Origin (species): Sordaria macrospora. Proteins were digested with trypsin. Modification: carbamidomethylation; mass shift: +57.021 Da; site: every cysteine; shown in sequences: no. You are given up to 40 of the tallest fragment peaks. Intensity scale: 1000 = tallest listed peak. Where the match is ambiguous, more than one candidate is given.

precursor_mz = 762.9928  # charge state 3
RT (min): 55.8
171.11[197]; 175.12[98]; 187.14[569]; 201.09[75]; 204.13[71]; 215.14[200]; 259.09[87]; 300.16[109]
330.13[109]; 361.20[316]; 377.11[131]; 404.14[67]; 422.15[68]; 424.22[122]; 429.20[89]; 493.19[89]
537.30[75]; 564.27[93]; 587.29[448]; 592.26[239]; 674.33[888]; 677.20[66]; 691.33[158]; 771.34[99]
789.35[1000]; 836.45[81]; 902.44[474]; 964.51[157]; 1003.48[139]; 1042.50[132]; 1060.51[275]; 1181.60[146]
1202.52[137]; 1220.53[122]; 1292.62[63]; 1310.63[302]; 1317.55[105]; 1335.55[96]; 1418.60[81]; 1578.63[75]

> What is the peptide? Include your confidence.
VAEEYVCTDCGTLDSPEWR - very strong, 99%

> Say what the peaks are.
y1: 175.12
y2: 361.20
y4: 587.29
y5: 674.33
y6: 789.35
y7: 902.44
y8: 1003.48
y9: 1060.51
y10: 1220.53
y11: 1335.55
b2: 171.11
b3: 300.16
b4: 429.20
b5: 592.26
b6: 691.33
y6-H2O: 771.34
y9-H2O: 1042.50
y10-H2O: 1202.52
y11-H2O: 1317.55
y12-H2O: 1418.60
y13-H2O: 1578.63
a5: 564.27
AE internal: 201.09
EE internal: 259.09
AEE internal: 330.13
CTD internal: 377.11
EEY-H2O internal: 404.14
EEY internal: 422.15
AEEY internal: 493.19
Probable second peptide in the scan: TIEDTGAADILGYGK/2 at m/z 762.38, with y2 204.13, b2 215.14, y4 424.22, y5 537.30, y8 836.45, y10 964.51